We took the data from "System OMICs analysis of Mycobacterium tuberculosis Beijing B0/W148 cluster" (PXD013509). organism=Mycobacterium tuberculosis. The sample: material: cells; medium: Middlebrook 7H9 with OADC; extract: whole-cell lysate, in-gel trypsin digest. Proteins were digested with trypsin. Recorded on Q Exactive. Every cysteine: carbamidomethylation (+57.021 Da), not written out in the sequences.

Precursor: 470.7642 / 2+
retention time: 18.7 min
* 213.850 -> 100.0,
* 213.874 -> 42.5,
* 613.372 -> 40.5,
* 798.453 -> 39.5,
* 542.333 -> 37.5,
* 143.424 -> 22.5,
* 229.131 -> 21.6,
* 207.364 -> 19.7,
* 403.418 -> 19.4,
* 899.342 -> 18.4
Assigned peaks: 613.372: y7 | 798.453: y10 | 542.333: y6
Candidate: AAGGAAGPLGAK (confidence 90%)
Modified residues: none
Chemical formula: C40H69N13O13
Mass error: +0.1 ppm
Explained intensity: 33%
Bond coverage: 3 of 11
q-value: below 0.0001
Neutral mass: 939.514 Da
Order not fixed by the main ion series: G3-A5, G7-K12